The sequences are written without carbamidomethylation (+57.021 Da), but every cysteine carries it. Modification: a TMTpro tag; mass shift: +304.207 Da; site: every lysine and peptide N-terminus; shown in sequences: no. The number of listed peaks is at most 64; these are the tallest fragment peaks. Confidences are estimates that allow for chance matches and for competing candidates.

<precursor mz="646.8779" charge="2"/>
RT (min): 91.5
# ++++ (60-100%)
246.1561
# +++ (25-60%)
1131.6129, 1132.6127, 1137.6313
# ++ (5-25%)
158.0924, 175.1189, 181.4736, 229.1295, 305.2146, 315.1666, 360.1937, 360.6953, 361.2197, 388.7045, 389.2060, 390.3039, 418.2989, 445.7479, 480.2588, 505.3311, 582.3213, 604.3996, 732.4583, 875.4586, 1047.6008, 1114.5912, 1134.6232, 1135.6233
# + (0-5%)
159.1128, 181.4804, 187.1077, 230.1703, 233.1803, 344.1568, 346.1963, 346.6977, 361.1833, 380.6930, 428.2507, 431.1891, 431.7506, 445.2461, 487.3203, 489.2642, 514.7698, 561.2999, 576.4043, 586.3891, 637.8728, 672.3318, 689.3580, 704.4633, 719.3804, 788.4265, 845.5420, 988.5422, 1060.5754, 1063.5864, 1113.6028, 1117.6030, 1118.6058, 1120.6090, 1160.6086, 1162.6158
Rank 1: LSVQLSDAR, 0.99
Chemical formula: C49[13C]7H98N14[15N]2O18
Precursor mass error: -0.6 ppm
Explained intensity: 47%
Backbone bonds with an ion: 8 of 8
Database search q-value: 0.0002
Protein: CUE domain-containing protein 2 (Cuedc2, Q9CXX9)
Species: Mus musculus
Measured neutral mass: 1291.741 Da
Assigned peaks:
mz,ion
175.1189,y1 +R
246.1561,y2 +A
361.1833,y3 +D
561.2999,y5 +LS
689.3580,y6 +Q
788.4265,y7 +V
875.4586,y8 +S
418.2989,b1 +L
505.3311,b2 +S
604.3996,b3 +V
732.4583,b4 +Q
845.5420,b5 +L
1047.6008,b7 +SD
158.0924,y1-NH3
229.1295,y2-NH3
344.1568,y3-NH3
431.1891,y4-NH3
672.3318,y6-NH3
487.3203,b2-H2O
586.3891,b3-H2O
390.3039,a1
576.4043,a3
704.4633,a4
637.8728,p-H2O^2+
159.1128,int(SV-CO)
187.1077,int(SV)
315.1666,int(SVQ)
428.2507,int(SVQL)
305.2146,tag ion

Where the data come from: The study's record names Homo sapiens and Mus musculus. Recorded for this sample: run type: fraction series; material: hippocampus; tmt channels: wild type and Crbn knockout mice (4 each); fraction: 10. Cleavage enzyme: trypsin. Fragmentation: HCD; instrument: Orbitrap Eclipse.